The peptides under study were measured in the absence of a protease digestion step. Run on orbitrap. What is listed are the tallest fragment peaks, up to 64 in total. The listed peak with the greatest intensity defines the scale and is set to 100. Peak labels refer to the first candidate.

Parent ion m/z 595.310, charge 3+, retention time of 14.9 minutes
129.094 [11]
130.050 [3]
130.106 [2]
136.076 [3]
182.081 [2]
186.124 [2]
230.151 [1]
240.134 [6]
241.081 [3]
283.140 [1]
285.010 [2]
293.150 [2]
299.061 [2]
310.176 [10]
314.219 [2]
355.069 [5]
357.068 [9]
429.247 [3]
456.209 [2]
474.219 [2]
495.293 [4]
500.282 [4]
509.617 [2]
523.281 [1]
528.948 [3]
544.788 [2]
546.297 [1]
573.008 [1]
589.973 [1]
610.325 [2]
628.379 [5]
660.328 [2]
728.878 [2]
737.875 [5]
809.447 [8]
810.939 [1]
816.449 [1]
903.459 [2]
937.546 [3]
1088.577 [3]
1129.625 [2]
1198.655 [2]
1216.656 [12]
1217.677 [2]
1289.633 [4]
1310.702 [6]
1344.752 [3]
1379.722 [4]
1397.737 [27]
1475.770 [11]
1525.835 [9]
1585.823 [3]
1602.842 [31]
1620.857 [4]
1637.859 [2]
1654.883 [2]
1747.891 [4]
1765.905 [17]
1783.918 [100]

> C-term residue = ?
Tyrosine [Y].

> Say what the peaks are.
m/z 182.081: y1 +Y
m/z 310.176: y2 +K
m/z 495.293: y4 +GK
m/z 610.325: y5 +D
m/z 809.447: y7 +AK
m/z 937.546: y8 +K
m/z 1310.702: y12
m/z 1397.737: y13 +S
m/z 1525.835: y14 +K
m/z 1654.883: y15 +E
m/z 130.050: b1 +(ac)-S
m/z 474.219: b4 +EKS
m/z 1289.633: b12
m/z 737.875: b14^2 +GK
m/z 1602.842: b15 +K
m/z 293.150: y2-NH3
m/z 1379.722: y13-H2O
m/z 1637.859: y15-NH3
m/z 241.081: b2-H2O
m/z 456.209: b4-H2O
m/z 728.878: b14-H2O^2
m/z 1585.823: b15-NH3
m/z 1783.918: precursor
m/z 314.219: internal GKK
m/z 429.247: internal KDGK
m/z 136.076: Imm-Y

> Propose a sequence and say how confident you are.
#1 (ac)-SEKSGQSTKAKDGKKY [99%]

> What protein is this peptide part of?
Protein PRRC2C (PRRC2C, Q9Y520), residues 2 to 17.

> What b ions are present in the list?
b1, b4, b12, b14 and b15.

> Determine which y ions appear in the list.
y1, y2, y4, y5, y7, y8, y12, y13, y14 and y15.

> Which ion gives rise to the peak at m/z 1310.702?
Peak at m/z 1310.702, assigned y12: the last 12 residues (GQSTKAKDGKKY), charge 1+.